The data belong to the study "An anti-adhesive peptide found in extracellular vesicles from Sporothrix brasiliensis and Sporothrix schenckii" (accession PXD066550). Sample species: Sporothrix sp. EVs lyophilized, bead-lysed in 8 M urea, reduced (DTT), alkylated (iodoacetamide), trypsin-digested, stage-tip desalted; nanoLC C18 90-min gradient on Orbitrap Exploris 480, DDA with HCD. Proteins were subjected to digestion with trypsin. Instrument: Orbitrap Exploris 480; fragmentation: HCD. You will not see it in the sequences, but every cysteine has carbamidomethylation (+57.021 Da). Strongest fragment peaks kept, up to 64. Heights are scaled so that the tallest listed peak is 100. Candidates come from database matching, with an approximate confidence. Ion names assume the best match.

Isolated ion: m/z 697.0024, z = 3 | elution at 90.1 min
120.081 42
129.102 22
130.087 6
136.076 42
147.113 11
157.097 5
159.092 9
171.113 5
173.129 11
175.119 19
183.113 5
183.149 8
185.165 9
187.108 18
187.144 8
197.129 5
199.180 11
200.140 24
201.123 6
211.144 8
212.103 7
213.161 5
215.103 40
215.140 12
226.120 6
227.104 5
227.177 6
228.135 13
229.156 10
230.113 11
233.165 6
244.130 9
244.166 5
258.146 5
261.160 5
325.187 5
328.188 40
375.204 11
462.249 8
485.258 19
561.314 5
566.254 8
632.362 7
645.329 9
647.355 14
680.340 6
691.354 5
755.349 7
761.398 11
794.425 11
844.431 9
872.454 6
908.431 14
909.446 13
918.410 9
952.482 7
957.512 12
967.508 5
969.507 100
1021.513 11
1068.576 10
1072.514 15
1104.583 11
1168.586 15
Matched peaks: 175.119 y1+ +R | 647.355 y5+ | 794.425 y6+ +F | 909.446 y7+ +D | 1072.514 y8+ +Y | 755.349 b7+ | 918.410 b8+ +Y | 462.249 b5-CH4SO+ | 691.354 b7-CH4SO+ | 120.081 imm. F | 136.076 imm. Y
Candidate: AHLM(ox)GTQYVYDFPEVFR, strong
Elemental formula: C97H137N23O27S
Monoisotopic mass: 2087.9775 Da
Precursor mass error: +3.8 ppm
Bond coverage: 7 of 16
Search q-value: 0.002
Measured neutral mass: 2087.985 Da